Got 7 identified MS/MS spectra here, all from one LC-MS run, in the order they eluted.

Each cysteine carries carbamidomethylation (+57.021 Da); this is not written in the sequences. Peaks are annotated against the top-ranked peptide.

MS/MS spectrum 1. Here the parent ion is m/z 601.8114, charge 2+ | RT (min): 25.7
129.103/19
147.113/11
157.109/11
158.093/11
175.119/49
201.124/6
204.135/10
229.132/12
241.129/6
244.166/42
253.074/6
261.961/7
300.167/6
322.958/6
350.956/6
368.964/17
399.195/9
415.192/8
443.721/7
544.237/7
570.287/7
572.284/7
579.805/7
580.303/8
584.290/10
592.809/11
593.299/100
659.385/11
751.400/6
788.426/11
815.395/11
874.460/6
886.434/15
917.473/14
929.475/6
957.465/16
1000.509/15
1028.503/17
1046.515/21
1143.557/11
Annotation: y_1 +R 175.119, y_7 659.385, y_8 +E 788.426, y_9 +E 917.473, y_10 +E 1046.515, b_3 +REE 415.192, b_4 +E 544.237, b_7 +VTA 815.395, b_8 +A 886.434, b_8++ 443.721, b_9 +A 957.465, b_10 +A 1028.503, y_1-H2O 157.109, y_1-NH3 158.093, y_2-NH3 229.132, y_3-NH3 300.167, b_7-H2O++ 399.195, a_9 929.475, a_10 1000.509, parent-H2O++ 592.809, parent-NH3++ 593.299, int VT 201.124
Peptide call: REEEVTAAAAR, near certain

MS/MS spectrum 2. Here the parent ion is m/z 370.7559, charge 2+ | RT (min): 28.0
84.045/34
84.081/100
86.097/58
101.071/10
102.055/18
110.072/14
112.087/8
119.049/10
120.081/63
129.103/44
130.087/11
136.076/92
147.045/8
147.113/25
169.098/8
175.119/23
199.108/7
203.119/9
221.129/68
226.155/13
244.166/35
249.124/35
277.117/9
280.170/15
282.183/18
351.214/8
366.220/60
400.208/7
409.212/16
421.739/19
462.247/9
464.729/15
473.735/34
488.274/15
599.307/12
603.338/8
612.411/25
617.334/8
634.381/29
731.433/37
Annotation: y_1 +K 147.113, y_6 612.411, b_2 +KP 226.155, y_1-H2O 129.103, y_1-NH3 130.087, b_3-NH3 280.170, imm. K-NH3 84.081, imm. L/I 86.097
Peptide call: KPALIAK, very likely; or KPVLGVK, long shot
More than one peptide fits the precursor and some of the fragments.

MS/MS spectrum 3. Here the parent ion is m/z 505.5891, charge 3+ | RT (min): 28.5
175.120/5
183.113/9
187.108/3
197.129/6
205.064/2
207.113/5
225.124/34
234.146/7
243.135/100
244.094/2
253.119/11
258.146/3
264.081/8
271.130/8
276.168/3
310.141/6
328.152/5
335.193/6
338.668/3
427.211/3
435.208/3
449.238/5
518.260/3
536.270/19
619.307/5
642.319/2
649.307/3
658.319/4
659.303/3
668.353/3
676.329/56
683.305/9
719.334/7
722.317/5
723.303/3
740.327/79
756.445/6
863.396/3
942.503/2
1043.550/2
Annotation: y_6 756.445, y_8 +GE 942.503, y_9 +T 1043.550, y_2-NH3 258.146, y_11-NH3++ 642.319, a_2 187.108
Peptide call: VDQETGEPIRDQK, very likely

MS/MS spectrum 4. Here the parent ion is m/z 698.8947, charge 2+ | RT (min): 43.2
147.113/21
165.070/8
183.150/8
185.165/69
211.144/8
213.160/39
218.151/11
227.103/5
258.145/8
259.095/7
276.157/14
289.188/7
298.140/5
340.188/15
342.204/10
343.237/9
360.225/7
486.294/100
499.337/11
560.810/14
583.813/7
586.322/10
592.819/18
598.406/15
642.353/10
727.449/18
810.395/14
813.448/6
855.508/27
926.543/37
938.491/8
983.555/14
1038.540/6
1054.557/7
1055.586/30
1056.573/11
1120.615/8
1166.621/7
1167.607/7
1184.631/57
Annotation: y_1 +K 147.113, y_3 +PV 343.237, y_4 +R 499.337, y_5 +V 598.406, y_6 +E 727.449, y_7 +Q 855.508, y_8 +A 926.543, y_9 +E 1055.586, y_10 +E 1184.631, y_10++ 592.819, y_11++ +V 642.353, b_2 +LV 213.160, b_3 +E 342.204, b_9 1054.557, y_10-H2O 1166.621, y_10-NH3 1167.607, y_10-H2O++ 583.813, a_2 185.165, int EE 259.095
Peptide call: LVEEAQEVRPVK, near certain
Further peaks fit a co-eluting peptide: M(+15.99)QHGLINPEAAAK (2+, m/z 698.36): y_2 218.151, y_3 289.188, y_4 360.225, y_6 586.322, b_7 810.395, y_8 813.448, y_10 983.555, y_11 1120.615

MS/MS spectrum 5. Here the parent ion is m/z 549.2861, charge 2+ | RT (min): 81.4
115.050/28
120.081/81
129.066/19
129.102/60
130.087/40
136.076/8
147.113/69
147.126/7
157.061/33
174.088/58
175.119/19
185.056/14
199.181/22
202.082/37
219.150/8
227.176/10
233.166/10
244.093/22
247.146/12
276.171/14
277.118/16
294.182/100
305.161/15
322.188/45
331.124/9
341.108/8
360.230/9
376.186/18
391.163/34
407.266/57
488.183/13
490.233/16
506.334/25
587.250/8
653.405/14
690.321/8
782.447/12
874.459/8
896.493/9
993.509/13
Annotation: y_1 +K 147.113, y_2 +F 294.182, y_3 +I 407.266, y_4 +V 506.334, y_5 +F 653.405, y_6 +E 782.447, y_7 +N 896.493, b_2 +NS 202.082, y_1-H2O 129.102, y_1-NH3 130.087, y_2-H2O 276.171, b_2-NH3 185.056, a_2 174.088, int FV-CO 219.150, int NE 244.093, int FV 247.146, int EF 277.118, int SNE 331.124, int FVI 360.230, int EFV 376.186, int NEF 391.163, int NEFV 490.233, imm. F 120.081
Peptide call: NSNEFVIFK, near certain

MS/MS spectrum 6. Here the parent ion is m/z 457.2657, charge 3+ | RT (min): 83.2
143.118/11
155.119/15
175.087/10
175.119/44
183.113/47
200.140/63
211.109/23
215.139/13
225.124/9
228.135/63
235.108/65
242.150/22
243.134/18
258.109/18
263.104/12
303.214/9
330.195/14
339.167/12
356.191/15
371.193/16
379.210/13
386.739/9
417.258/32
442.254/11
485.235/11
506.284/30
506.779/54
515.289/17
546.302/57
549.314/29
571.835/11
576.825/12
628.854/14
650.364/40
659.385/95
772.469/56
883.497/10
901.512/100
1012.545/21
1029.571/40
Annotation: y_1 +R 175.119, y_2 +K 303.214, y_3 +N 417.258, y_4 +E 546.302, y_5 +L 659.385, y_5++ 330.195, y_6 +I 772.469, y_6++ 386.739, y_7 +E 901.512, y_8 +Q 1029.571, y_8++ 515.289, y_9++ +L 571.835, y_10++ +N 628.854, b_2 +IN 228.135, y_7-H2O 883.497, y_7-H2O++ 442.254, y_8-NH3 1012.545, y_8-H2O++ 506.284, y_8-NH3++ 506.779, b_2-NH3 211.109, a_2 200.140, int EI-CO 215.139, int EI-H2O 225.124, int LQ 242.150, int EI 243.134, int QE 258.109, int NLQ 356.191, int LQE 371.193, int NLQE 485.235
Peptide call: INLQEILENKR, near certain

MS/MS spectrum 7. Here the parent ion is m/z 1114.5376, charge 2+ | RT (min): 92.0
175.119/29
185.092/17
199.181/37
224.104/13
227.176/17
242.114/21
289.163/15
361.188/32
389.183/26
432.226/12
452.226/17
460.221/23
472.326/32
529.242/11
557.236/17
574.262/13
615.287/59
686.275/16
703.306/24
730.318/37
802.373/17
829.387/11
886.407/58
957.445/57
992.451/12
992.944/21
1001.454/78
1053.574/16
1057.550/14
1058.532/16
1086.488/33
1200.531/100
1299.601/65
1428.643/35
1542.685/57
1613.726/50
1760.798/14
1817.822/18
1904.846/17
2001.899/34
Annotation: y_1 +R 175.119, y_2 +N 289.163, y_3 +Y 452.226, y_4 +Y 615.287, y_5 +D 730.318, y_6 +V 829.387, y_7 +G 886.407, y_8 +A 957.445, y_9 +E 1086.488, y_10 +N 1200.531, y_11 +V 1299.601, y_12 +E 1428.643, y_13 +N 1542.685, y_14 +A 1613.726, y_15 +F 1760.798, y_16 +G 1817.822, y_17 +S 1904.846, y_18 +P 2001.899, y_18++ 1001.454, b_2 +IL 227.176, y_18-H2O++ 992.451, y_18-NH3++ 992.944, a_2 199.181, int PS 185.092, int PSG-H2O 224.104, int PSG 242.114, int PSGF 389.183, int PSGFA 460.221, int PSGFAN 574.262
Peptide call: ILPSGFANEVNEAGVDYYNR, near certain

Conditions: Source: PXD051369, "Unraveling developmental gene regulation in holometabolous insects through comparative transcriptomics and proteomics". In terms of species, the sample is from Bombyx mori. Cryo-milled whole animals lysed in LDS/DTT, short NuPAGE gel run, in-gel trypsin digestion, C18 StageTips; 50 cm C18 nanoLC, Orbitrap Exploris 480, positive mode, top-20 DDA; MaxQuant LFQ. Sample details: material: whole animal; time: pupa, day 3 post-pupation; stage: pupa. The digesting enzyme was trypsin. Measured on Orbitrap Exploris 480 (HCD).